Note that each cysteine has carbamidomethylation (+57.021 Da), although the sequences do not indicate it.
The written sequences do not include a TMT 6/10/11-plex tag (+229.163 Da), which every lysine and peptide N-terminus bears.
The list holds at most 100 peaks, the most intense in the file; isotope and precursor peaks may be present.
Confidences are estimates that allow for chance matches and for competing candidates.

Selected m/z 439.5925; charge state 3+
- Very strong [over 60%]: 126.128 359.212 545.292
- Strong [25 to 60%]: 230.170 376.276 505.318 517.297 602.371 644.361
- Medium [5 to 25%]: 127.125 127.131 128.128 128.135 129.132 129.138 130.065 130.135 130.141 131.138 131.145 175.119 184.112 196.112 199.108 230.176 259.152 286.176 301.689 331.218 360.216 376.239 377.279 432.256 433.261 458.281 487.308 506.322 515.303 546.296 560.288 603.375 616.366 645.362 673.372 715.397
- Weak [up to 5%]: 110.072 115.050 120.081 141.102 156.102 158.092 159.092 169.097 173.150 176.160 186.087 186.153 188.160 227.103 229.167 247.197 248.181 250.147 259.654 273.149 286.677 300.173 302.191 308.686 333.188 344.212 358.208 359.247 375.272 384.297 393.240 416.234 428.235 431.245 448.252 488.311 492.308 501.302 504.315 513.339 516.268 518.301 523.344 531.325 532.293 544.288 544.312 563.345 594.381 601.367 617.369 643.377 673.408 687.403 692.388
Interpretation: EWVAPEK, high, 99%
Formula: C56[13C]8H99N11[15N]2O16 | Intensity explained: 80% | Cleavages seen: 6 of 6 | Taxon: Homo sapiens | Precursor neutral mass: 1315.756 Da | Residues whose order the peaks leave open: none
Matched peaks: 126.128 is reporter ion, 127.125 is reporter ion, 127.131 is reporter ion, 128.128 is reporter ion, 128.135 is reporter ion, 129.132 is reporter ion, 129.138 is reporter ion, 130.135 is reporter ion, 130.141 is reporter ion, 131.138 is reporter ion, 131.145 is reporter ion, 141.102 is internal-AP-CO, 159.092 is W immonium, 169.097 is internal-AP, 199.108 is internal-PE-CO, 227.103 is internal-PE, 230.170 is tag ion, 301.689 is y3^2+, 302.191 is y3^2+ M+1, 331.218 is a1, 359.212 is b1, 359.247 is y1-NH3, 360.216 is b1 M+1, 376.276 is y1, 377.279 is y1 M+1, 487.308 is y2-H2O, 488.311 is y2-H2O M+1, 505.318 is y2, 506.322 is y2 M+1, 517.297 is a2, 518.301 is a2 M+1, 545.292 is b2, 546.296 is b2 M+1, 602.371 is y3, 603.375 is y3 M+1, 616.366 is a3, 617.369 is a3 M+1, 644.361 is b3, 645.362 is b3 M+1, 673.408 is y4, 687.403 is a4, 715.397 is b4

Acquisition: Sample: Homo sapiens. Sample conditions: run type: fraction series; material: cells; fraction: 4. Cleaved with trypsin. Instrument: Q Exactive HF, HCD.